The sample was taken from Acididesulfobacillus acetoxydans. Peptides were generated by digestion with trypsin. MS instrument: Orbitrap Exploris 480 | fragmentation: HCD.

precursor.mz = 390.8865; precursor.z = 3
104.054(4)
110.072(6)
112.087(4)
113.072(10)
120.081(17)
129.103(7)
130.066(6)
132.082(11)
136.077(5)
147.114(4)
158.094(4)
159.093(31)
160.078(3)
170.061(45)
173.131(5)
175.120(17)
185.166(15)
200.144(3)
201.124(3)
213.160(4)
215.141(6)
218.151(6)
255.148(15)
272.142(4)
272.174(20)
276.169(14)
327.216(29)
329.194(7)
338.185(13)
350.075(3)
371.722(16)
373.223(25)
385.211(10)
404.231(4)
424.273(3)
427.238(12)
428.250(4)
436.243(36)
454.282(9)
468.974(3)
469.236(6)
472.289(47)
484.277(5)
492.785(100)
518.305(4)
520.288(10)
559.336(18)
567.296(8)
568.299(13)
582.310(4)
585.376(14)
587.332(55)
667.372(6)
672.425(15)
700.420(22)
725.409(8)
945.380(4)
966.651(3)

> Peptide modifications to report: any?
No, none.

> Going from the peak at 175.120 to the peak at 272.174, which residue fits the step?
A residue mass of 97.053, that of proline (P), matches the observed gap of 97.054.

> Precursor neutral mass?
The m/z less the proton mass (1.00728), all multiplied by 3, is 1169.638 Da.

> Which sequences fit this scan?
WLESLRNPR
P(correct): 99%

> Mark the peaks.
175.12 y1, 272.17 y2, 371.72 y6^2, 436.24 y7^2, 492.79 y8^2, 158.09 y1-17, 255.15 y2-17, 725.41 y6-17, 427.24 y7-18^2, 484.28 y8-17^2, 385.21 p-17^3, 112.09 imm R-17, 159.09 imm W
Likely also present: RLGPYLVTPR/3 at m/z 391.24, with 327.22 b3, 373.22 y3, 472.29 y4, 585.38 y5, 587.33 b5, 700.42 b6